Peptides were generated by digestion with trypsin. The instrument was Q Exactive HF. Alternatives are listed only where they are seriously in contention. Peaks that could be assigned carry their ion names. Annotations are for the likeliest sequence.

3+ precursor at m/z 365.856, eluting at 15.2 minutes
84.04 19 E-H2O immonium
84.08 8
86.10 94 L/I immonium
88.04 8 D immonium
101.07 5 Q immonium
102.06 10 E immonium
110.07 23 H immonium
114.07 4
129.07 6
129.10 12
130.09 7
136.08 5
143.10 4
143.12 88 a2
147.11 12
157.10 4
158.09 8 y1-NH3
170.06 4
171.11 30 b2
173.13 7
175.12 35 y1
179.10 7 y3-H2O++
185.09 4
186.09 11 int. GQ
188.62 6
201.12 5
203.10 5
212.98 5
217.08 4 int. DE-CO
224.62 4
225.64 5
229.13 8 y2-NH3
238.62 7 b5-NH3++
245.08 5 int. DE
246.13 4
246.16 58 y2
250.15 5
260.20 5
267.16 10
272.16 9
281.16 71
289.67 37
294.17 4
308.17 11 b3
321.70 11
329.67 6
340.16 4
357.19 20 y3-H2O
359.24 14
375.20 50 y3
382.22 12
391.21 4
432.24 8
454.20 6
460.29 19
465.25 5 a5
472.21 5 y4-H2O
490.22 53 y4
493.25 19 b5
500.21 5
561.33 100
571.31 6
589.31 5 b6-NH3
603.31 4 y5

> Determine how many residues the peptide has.
Residue count: 10.

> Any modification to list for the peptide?
No, nothing to report.

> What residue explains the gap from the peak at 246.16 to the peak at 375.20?
For a gap of 129.04, the match is glutamate (E), with residue mass 129.04.

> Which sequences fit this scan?
GLHGQLDEAR
Chance of being right: 0.99

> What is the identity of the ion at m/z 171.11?
The m/z 171.11 peak is b2, meaning the first 2 residues (GL), charge 1+.

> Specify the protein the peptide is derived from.
Ribosome binding protein 1 (RRBP1, F1MDC1), residues 1090 to 1099.

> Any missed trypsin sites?
No, none.

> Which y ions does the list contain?
y1, y2, y3, y4 and y5.